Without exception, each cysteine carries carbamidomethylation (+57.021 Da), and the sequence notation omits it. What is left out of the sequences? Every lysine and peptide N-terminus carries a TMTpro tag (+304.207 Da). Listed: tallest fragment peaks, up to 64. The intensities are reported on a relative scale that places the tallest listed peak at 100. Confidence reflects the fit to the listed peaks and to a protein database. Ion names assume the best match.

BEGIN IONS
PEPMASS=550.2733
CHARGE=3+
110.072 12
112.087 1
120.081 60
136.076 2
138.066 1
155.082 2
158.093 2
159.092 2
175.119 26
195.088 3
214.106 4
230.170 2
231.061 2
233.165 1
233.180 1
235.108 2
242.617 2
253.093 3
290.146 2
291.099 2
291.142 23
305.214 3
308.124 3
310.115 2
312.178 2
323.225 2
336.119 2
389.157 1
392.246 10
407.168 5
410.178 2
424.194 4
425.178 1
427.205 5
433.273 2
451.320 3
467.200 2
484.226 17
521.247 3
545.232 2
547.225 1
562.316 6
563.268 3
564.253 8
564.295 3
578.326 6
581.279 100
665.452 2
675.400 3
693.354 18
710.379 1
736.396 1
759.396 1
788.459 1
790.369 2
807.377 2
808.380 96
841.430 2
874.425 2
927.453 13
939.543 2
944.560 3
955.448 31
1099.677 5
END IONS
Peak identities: 175.119 [y(1)+]; 290.146 [y(2)+]; 427.205 [y(3)+]; 214.106 [y(3)++]; 484.226 [y(4)+]; 242.617 [y(4)++]; 581.279 [y(5)+]; 291.142 [y(5)++]; 841.430 [y(7)+]; 392.246 [b(1)+]; 578.326 [b(2)+]; 693.354 [b(3)+]; 808.380 [b(4)+]; 955.448 [b(5)+]; 158.093 [y(1)-NH3+]; 410.178 [y(3)-NH3+]; 467.200 [y(4)-NH3+]; 563.268 [y(5)-H2O+]; 564.253 [y(5)-NH3+]; 790.369 [b(4)-H2O+]; 927.453 [a(5)+]; 155.082 [int(PG)]; 195.088 [int(GH)]; 231.061 [int(DD)]; 253.093 [int(HD)]; 310.115 [int(GHD)]; 407.168 [int(PGHD)]; 110.072 [imm. H]; 112.087 [imm. R-NH3]; 120.081 [imm. F]; 159.092 [imm. W]; 305.214 [cleaved tag]
Sequences that fit:
* SWDDFIPGHDR [secure, 99%]
Calculated mass: 1647.7966 Da
Mass error: +0.9 ppm
Intensity explained: 87%
Bonds covered: 10 of 10
Source protein: PRA1 family protein (ARL6IP5, A0A9F2WI14)
Protein's organism: Python bivittatus

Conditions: Derived from Python bivittatus. Experimental condition: material: heart ventricle tissue; mixed: pooled feeding timepoints (TMT multiplex). The proteins underwent trypsin digestion. Run on Q Exactive HF-X. Where isotope peaks gave a fragment's charge, it was converted to its singly charged m/z.